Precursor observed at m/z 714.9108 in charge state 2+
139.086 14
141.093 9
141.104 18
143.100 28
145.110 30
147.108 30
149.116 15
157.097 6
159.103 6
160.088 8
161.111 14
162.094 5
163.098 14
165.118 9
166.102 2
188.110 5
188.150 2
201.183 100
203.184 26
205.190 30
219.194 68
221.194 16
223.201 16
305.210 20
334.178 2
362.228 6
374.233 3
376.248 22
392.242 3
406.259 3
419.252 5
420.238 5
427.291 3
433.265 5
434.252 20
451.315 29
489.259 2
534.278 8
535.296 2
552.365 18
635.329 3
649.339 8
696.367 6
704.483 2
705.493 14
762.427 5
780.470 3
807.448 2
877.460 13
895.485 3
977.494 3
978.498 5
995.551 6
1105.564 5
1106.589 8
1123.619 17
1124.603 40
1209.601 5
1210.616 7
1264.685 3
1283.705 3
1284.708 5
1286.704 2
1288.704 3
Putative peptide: (+304.21)-ETNLDTK(+304.21)
Match probability: 90%
Molecular formula: C47[13C]14H105N15[15N]2O21
Calculated monoisotopic mass: 1427.8081 Da
Error: -0.8 ppm
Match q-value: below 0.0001
Neutral mass: 1427.807 Da
Annotated peaks: 451.315 (y1) | 305.210 (intact tag) | 434.252 (b1) | 552.365 (y2) | 877.460 (b5) | 649.339 (b3) | 995.551 (y6) | 762.427 (b4) | 978.498 (b6) | 780.470 (y4) | 406.259 (a1) | 535.296 (b2)

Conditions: The sample originates from Acanthochromis polyacanthus. Recorded for this sample: material: whole brain; time: juvenile, 5 weeks old; extract: protein, tryptic peptides, SCX fractionated; mixed channels: control and elevated CO2 (short-term, long-term, inter-generational) for sensitive and tolerant parental phenotypes. The peptides come from proteins digested with trypsin. For these measurements the instrument was Q Exactive HF.